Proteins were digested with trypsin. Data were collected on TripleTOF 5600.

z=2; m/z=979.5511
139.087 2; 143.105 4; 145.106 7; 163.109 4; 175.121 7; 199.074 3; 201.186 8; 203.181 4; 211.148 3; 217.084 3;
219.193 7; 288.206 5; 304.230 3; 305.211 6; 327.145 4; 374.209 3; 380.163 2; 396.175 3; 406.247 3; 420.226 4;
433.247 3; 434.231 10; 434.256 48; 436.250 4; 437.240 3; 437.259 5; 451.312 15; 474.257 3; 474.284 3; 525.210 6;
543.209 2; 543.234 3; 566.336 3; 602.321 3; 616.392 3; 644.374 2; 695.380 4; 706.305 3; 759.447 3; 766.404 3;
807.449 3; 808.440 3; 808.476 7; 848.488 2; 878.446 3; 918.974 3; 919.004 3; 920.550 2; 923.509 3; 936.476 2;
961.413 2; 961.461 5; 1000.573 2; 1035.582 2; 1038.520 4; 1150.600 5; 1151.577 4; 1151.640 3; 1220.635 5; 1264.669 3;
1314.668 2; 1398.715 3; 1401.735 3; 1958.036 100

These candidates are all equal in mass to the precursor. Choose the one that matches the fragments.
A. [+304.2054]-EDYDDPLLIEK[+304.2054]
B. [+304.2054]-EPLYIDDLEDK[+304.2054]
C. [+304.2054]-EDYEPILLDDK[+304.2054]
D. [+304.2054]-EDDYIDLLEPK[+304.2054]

B, [+304.2054]-EPLYIDDLEDK[+304.2054]. b and y ions matched in the spectrum: 2 for A, 12 for B, 3 for C and 2 for D.

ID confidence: 99%
Ions assigned: y1 +K[+304.2054] (451.312), y2 +D (566.336), y3 +E (695.380), y4 +L (808.476), y5 +D (923.509), y6 +D (1038.520), y8 +YI (1314.668), b1 +[+304.2054]-E (434.256), b4 +PLY (807.449), b5 +I (920.550), b6 +D (1035.582), b7 +D (1150.600), a3 (616.392), int. PLY (374.209), int. PLYID (602.321), cleaved tag (305.211)